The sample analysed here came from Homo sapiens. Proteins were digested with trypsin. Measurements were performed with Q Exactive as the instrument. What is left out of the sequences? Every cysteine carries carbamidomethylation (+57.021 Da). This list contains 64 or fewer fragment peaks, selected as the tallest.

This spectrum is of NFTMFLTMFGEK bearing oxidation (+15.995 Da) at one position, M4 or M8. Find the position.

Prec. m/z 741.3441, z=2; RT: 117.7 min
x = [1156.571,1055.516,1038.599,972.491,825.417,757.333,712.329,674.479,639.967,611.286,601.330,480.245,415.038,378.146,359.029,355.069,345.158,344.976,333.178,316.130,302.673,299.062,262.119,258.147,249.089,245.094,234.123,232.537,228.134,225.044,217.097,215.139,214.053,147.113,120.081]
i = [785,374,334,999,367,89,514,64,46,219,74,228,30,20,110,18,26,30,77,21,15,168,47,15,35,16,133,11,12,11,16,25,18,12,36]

The site of modification is M4; the peptide is NFTM(+15.99)FLTMFGEK. M4, not M8, is consistent with y6 at 712.329, y7 at 825.417 and y8 at 972.491.

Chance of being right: 99%
Annotated peaks:
immonium F 120.081
y1 147.113
internal-LT 215.139
a2 234.123
b2-NH3 245.094
internal-TM(+15.99) 249.089
y2-H2O 258.147
b2 262.119
y3 333.178
b3-H2O 345.158
y4 480.245
y5 611.286
y6 712.329
y7 825.417
y8 972.491
y10-CH4SO 1156.571